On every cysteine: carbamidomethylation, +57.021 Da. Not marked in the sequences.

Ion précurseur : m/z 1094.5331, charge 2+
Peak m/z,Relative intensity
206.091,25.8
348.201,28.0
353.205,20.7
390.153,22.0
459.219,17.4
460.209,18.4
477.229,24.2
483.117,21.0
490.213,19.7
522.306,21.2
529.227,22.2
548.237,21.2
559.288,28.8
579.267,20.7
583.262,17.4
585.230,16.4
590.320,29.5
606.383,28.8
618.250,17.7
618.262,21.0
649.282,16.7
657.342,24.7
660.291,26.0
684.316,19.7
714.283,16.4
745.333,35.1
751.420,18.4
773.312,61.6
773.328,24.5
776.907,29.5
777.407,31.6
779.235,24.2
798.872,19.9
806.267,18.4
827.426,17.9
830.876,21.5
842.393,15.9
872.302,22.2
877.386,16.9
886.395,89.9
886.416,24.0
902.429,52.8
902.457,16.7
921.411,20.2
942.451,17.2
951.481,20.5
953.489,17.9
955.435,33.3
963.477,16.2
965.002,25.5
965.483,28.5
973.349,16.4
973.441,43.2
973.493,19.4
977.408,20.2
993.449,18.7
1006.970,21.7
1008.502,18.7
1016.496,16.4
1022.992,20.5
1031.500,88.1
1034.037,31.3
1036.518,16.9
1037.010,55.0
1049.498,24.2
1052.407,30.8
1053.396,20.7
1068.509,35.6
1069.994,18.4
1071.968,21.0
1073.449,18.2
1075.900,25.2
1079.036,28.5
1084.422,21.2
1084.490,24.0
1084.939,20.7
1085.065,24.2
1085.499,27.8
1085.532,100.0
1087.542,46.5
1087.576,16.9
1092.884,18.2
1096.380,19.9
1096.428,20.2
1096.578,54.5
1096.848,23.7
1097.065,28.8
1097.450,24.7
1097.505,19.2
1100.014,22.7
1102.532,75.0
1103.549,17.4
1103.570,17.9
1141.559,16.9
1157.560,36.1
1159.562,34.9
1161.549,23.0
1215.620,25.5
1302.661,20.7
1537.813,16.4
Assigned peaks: 477.229 (y4), 590.320 (y5), 1031.500 (y9), 1102.532 (y10), 1215.620 (y11), 1302.661 (y12), 776.907 (y14^2+), 827.426 (y15^2+), 965.002 (y17^2+), 1008.502 (y18^2+), 1037.010 (y19^2+), 773.328 (b7), 886.395 (b8), 973.441 (b9), 1157.560 (b11), 459.219 (y4-18), 460.209 (y4-17), 1085.499 (y10-17), 618.250 (b6-18), 955.435 (b9-18), 1068.509 (b10-18), 1085.532 (p-18^2+), 684.316 (int. PTQDIE), 777.407 (y14^2+ isotope)
Candidate: DGSFQTHLSIAPTQDIESNK
Reliability: high
Alternatives: none in contention
Modifications: none
Intensity explained: 34%
Residues the ladder does not order: F4-Q5, P12-D15, E17-K20

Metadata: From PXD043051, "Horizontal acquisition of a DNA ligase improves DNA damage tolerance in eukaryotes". The specimen is from Adineta vaga. Sample conditions: material: whole animal soluble protein extract. Cleavage enzyme: trypsin. The instrument in this experiment was timsTOF Pro.